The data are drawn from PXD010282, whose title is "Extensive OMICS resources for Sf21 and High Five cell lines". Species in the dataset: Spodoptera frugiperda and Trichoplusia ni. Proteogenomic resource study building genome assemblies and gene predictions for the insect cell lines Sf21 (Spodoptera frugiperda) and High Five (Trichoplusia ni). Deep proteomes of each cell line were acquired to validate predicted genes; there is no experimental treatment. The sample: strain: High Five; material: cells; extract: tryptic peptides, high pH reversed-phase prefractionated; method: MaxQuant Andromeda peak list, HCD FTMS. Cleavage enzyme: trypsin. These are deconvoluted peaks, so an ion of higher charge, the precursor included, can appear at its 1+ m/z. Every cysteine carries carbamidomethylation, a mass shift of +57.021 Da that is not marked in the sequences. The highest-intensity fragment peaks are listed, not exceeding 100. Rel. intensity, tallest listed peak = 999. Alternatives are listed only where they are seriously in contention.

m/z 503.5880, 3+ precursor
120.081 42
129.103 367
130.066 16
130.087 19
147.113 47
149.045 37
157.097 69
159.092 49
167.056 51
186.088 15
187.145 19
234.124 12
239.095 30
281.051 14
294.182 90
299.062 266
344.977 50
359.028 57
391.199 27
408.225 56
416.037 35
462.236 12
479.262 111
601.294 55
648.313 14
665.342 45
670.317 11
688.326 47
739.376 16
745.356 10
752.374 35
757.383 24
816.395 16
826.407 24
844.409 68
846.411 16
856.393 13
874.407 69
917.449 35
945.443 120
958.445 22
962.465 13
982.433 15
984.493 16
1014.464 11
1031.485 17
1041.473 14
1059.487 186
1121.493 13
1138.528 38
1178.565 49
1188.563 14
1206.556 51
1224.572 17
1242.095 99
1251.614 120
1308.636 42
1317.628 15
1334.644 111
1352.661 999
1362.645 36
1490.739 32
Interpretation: GVTLRDDSWANFK, probability 99%
PTMs: none; Formula: C67H101N19O21; Error: +0.2 ppm; Bond coverage: 10 of 12; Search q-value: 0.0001; Measured neutral mass: 1507.742 Da; Order not shown by the fragments: G1-V2
Fragment annotation: 120.081 = F immonium; 129.103 = a2; 130.087 = y1-NH3; 147.113 = y1; 157.097 = b2; 159.092 = W immonium; 186.088 = AN internal; 294.182 = y2; 391.199 = y3-NH3; 408.225 = y3; 462.236 = y4-NH3; 479.262 = y4; 648.313 = y5-NH3; 665.342 = y5; 739.376 = b7-H2O; 752.374 = y6; 757.383 = b7; 826.407 = b8-H2O; 844.409 = b8; 982.433 = y8; 1121.493 = y9-NH3; 1138.528 = y9; 1251.614 = y10; 1334.644 = y11-H2O; 1352.661 = y11; 1362.645 = b12